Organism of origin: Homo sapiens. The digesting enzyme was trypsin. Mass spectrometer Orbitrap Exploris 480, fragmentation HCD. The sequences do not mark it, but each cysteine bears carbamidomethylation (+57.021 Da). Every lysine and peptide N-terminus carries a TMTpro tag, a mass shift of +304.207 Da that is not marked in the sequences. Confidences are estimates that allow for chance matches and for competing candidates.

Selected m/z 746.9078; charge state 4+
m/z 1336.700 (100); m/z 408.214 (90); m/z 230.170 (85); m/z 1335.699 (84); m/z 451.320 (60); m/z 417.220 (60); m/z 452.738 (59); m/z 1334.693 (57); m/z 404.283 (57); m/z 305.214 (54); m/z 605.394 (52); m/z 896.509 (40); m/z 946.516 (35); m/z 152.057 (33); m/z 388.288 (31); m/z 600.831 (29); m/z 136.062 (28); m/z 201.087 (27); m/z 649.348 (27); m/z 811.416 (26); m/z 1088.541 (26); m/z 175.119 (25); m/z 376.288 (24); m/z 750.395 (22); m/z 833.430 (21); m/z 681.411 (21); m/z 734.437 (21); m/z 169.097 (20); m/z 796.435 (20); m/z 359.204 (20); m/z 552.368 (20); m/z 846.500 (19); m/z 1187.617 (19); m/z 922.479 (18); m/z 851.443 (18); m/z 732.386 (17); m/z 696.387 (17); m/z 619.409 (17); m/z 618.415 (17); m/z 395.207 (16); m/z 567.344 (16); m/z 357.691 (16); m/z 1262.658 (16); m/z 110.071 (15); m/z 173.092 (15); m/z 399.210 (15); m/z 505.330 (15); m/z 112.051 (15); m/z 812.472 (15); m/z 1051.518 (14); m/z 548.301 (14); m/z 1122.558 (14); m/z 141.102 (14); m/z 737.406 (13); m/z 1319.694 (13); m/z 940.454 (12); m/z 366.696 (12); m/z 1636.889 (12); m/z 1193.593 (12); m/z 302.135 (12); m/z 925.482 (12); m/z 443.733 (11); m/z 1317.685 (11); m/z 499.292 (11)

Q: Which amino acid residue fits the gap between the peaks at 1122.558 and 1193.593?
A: The gap is 71.035, which matches alanine (A), residue mass 71.037.

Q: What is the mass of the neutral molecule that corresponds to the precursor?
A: 2983.602 Da, obtained as 4 × (m/z − 1.00728).

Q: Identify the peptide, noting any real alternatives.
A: GEGTTTAEAAPATGSKPDEPGK
Conf.: 99%

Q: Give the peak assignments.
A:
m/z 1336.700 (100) none; m/z 408.214 (90) none; m/z 230.170 (85) none; m/z 1335.699 (84) none; m/z 451.320 (60) y1; m/z 417.220 (60) none; m/z 452.738 (59) none; m/z 1334.693 (57) none; m/z 404.283 (57) none; m/z 305.214 (54) intact tag; m/z 605.394 (52) y3; m/z 896.509 (40) y12 2+; m/z 946.516 (35) y6; m/z 152.057 (33) none; m/z 388.288 (31) none; m/z 600.831 (29) none; m/z 136.062 (28) none; m/z 201.087 (27) none; m/z 649.348 (27) b4; m/z 811.416 (26) none; m/z 1088.541 (26) none; m/z 175.119 (25) none; m/z 376.288 (24) none; m/z 750.395 (22) b5; m/z 833.430 (21) b6-H2O; m/z 681.411 (21) none; m/z 734.437 (21) y4; m/z 169.097 (20) none; m/z 796.435 (20) none; m/z 359.204 (20) none; m/z 552.368 (20) none; m/z 846.500 (19) PATGSK internal; m/z 1187.617 (19) none; m/z 922.479 (18) b7; m/z 851.443 (18) b6; m/z 732.386 (17) b5-H2O; m/z 696.387 (17) none; m/z 619.409 (17) none; m/z 618.415 (17) none; m/z 395.207 (16) none; m/z 567.344 (16) none; m/z 357.691 (16) none; m/z 1262.658 (16) none; m/z 110.071 (15) none; m/z 173.092 (15) none; m/z 399.210 (15) none; m/z 505.330 (15) none; m/z 112.051 (15) none; m/z 812.472 (15) none; m/z 1051.518 (14) b8; m/z 548.301 (14) b3; m/z 1122.558 (14) b9; m/z 141.102 (14) none; m/z 737.406 (13) none; m/z 1319.694 (13) none; m/z 940.454 (12) none; m/z 366.696 (12) none; m/z 1636.889 (12) none; m/z 1193.593 (12) b10; m/z 302.135 (12) TAE internal; m/z 925.482 (12) none; m/z 443.733 (11) none; m/z 1317.685 (11) none; m/z 499.292 (11) none
Probable second peptide in the scan: VYEDETK (2+, m/z 746.41): y2 552.37, b2 567.34, y3 681.41, b3 696.39, y4 796.44, b4 811.42, y5 925.48, b5 940.45, y6 1088.54